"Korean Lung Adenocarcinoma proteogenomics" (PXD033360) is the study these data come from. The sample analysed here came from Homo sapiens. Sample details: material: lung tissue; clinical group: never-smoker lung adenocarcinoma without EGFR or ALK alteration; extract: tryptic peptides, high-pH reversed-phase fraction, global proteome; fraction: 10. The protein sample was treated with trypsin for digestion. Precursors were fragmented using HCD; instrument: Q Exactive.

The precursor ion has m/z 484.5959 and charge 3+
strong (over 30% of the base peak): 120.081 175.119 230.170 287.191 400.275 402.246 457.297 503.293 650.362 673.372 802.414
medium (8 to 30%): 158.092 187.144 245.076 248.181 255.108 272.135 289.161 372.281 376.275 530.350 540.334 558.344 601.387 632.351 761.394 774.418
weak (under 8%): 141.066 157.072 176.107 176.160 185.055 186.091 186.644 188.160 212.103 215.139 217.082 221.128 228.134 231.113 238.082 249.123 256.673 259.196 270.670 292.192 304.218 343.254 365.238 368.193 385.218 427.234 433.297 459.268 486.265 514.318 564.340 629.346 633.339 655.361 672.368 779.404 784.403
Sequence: [TMT6plex]-GIGTDEFTLNR (confidence 99%)
Molecular formula: C60[13C]4H103N16[15N]O21
Calculated monoisotopic mass: 1450.7619 Da
Explained intensity: 84%
Source protein: Annexin A3 (ANXA3, P12429)
Species: Homo sapiens
Matched peaks:
mz,ion
175.119,y1+
289.161,y2+
402.246,y3+
503.293,y4+
650.362,y5+
779.404,y6+
287.191,b1+
400.275,b2+
457.297,b3+
558.344,b4+
673.372,b5+
802.414,b6+
158.092,y1-NH3+
272.135,y2-NH3+
385.218,y3-NH3+
486.265,y4-NH3+
632.351,y5-H2O+
633.339,y5-NH3+
761.394,y6-H2O+
540.334,b4-H2O+
655.361,b5-H2O+
784.403,b6-H2O+
259.196,a1+
372.281,a2+
530.350,a4+
774.418,a6+
187.144,int. TL-CO
215.139,int. TL
217.082,int. TD
221.128,int. FT-CO
228.134,int. LN
231.113,int. FT-H2O
245.076,int. DE
249.123,int. FT
120.081,imm. F
230.170,tag ion